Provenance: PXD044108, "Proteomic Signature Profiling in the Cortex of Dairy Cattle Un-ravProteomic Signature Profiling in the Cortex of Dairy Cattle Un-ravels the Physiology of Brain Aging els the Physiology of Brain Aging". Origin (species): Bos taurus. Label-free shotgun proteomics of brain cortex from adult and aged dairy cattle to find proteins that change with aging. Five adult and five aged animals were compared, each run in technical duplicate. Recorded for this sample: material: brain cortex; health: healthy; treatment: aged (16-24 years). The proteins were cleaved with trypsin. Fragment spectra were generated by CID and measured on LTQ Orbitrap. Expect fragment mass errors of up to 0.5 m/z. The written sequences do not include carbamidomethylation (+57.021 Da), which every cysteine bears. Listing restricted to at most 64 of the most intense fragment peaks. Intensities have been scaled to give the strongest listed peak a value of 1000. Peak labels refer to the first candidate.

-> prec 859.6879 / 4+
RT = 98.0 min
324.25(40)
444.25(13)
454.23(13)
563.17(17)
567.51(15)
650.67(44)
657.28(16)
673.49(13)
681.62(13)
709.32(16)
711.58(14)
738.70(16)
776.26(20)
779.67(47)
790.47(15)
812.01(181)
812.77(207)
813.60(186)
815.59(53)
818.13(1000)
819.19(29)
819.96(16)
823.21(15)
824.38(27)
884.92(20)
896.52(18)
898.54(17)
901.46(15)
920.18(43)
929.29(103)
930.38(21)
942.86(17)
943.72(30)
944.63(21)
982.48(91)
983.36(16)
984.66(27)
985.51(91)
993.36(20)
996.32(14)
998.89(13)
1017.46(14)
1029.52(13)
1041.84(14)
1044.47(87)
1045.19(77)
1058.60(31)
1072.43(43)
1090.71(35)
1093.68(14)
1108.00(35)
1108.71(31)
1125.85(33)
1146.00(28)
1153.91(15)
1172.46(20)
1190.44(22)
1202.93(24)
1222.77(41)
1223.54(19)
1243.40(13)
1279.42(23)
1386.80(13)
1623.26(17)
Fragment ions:
| m/z | ion |
|---|---|
| 815.59 | y9 |
| 943.72 | y10 +Q |
| 1058.60 | y11 +D |
| 650.67 | y13^2 +IK |
| 812.01 | y16^2 +PPE |
| 929.29 | y18^2 +PH |
| 1072.43 | y21^2 +SAQ |
| 1108.00 | y22^2 +A |
| 1172.46 | y23^2 +E |
| 1279.42 | y25^2 +LT |
| 982.48 | y29^3 |
| 1044.47 | y30^3 +W |
| 1125.85 | b21^2 |
| 920.18 | y18-18^2 |
| 944.63 | y10 isotope |
First choice: APHWTSAQLTEASAQPHPPEIKDQGGAGEGLVR (secure)
Molecular formula: C149H231N45O49; Monoisotopic mass: 3434.6967 Da; Precursor error: +7.5 ppm; Taxon: Bos taurus